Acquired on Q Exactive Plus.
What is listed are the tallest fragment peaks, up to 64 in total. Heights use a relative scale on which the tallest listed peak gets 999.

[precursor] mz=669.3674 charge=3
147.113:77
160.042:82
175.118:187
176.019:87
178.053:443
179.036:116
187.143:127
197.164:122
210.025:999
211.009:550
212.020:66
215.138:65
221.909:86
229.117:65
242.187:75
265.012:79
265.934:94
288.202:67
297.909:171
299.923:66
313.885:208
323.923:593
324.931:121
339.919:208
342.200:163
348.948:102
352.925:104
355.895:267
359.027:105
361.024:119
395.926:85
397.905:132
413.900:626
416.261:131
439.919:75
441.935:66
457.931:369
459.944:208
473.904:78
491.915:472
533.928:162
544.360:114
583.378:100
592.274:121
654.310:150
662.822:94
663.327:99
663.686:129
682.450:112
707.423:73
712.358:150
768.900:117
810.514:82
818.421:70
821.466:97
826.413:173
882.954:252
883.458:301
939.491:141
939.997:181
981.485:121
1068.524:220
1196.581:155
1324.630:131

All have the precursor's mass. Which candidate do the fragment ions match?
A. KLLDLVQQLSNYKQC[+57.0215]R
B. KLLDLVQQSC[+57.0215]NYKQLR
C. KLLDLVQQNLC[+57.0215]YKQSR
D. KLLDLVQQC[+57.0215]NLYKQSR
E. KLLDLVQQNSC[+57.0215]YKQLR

Candidate B. Counting the matched b and y ions gives 14 for A, 20 for B, 14 for C, 14 for D and 18 for E.

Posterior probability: 0.99
Matched peaks:
y1	175.118
b2	242.187
y2	288.202
internal LLD	342.200
y3	416.261
y4	544.360
b5	583.378
y10-NH3 2+	654.310
y10 2+	662.822
y10 2+ 13C	663.327
p-NH3 3+	663.686
b6	682.450
y5	707.423
y11 2+	712.358
y12 2+	768.900
b7	810.514
y6	821.466
y13 2+	826.413
y14 2+	882.954
y14 2+ 13C	883.458
y15 2+	939.491
y15 2+ 13C	939.997
y7	981.485
y8	1068.524
y9	1196.581
y10	1324.630